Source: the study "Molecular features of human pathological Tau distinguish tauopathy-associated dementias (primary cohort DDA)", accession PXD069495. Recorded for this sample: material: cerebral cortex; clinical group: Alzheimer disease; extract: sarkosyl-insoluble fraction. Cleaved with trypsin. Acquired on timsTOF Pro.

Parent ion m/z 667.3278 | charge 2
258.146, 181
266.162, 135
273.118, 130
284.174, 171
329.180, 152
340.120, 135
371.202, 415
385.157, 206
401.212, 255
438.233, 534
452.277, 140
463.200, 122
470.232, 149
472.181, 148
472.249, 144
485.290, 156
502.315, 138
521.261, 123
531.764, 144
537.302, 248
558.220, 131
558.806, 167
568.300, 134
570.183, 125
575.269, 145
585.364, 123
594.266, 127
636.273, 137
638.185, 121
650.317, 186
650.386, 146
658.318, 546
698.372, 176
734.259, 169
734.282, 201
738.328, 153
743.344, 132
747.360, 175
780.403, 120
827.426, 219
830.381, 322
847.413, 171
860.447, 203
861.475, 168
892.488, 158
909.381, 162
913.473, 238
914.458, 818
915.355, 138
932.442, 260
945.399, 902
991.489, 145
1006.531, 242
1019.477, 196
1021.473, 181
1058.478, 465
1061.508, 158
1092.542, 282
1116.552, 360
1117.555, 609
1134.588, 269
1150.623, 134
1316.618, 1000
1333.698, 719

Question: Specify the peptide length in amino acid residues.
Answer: 12 residues long.

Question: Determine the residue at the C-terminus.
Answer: The residue is lysine (K).

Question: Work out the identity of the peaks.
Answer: y2+ +HK (284.174), y3+ +S (371.202), y6+ +DVI (698.372), y7+ +E (827.426), y8+ +S (914.458), y9+ +F (1061.508), b3+ +QGS (273.118), b6+ +FSE (636.273), b11++ (594.266), y2-H2O+ (266.162), b7-NH3+ (734.259), precursor-H2O++ (658.318)

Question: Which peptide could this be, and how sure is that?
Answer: QGSFSEDVISHK
ID confidence: secure, 99%
Lower-ranked matches: -